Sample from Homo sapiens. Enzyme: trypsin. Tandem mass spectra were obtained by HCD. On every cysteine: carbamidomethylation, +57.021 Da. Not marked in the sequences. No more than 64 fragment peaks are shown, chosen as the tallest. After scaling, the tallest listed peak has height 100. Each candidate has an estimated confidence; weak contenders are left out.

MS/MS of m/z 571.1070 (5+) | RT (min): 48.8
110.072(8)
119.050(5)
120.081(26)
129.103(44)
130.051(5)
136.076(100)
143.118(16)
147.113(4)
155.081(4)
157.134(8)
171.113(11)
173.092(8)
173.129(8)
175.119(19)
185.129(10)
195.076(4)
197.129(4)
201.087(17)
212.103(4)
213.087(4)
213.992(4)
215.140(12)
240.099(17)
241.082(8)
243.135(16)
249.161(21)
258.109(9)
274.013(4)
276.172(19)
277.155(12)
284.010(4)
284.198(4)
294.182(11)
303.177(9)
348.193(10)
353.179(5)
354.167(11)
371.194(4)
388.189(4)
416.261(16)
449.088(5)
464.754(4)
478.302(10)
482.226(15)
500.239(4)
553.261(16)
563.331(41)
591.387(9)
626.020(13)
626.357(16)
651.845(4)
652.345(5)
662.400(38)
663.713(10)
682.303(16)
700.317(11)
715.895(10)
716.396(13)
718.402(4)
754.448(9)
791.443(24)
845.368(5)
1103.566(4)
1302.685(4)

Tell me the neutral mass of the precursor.
2850.499 Da, calculated as (m/z − 1.00728) × 5.

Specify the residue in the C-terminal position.
Arginine, written R.

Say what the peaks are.
  175.119 y1 +R
  303.177 y2 +Q
  416.261 y3 +L
  563.331 y4 +F
  662.400 y5 +V
  791.443 y6 +E
  464.754 y7(2+) +H
  1302.685 y11
  651.845 y11(2+)
  715.895 y12(2+) +K
  626.020 y16(3+)
  663.713 y17(3+) +L
  258.109 b2 +QE
  371.194 b3 +L
  500.239 b4 +E
  700.317 b6 +AE
  240.099 b2-H2O
  241.082 b2-NH3
  353.179 b3-H2O
  354.167 b3-NH3
  482.226 b4-H2O
  553.261 b5-H2O
  682.303 b6-H2O
  845.368 b7-H2O
  143.118 internal AV-CO
  157.134 internal LA-CO
  171.113 internal AV
  173.092 internal EA-CO
  185.129 internal LA
  201.087 internal EA
  215.140 internal EL-CO
  243.135 internal EL
  249.161 internal YL-CO
  276.172 internal FK
  277.155 internal YL
  284.198 internal LAV
  348.193 internal YLA
  110.072 immonium H
  120.081 immonium F
  136.076 immonium Y
  626.357 y16(3+) 13C
  652.345 y11(2+) 13C
  716.396 y12(2+) 13C

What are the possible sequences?
* QELEAEYLAVFKKTVSSHEVFLQR (99%)

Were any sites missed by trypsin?
After K12 and K13; 2 in total.

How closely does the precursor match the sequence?
The calculated value is m/z 571.1056, and the resulting error is +2.5 ppm.

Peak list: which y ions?
y1, y2, y3, y4, y5, y6, y7, y11, y12, y16 and y17.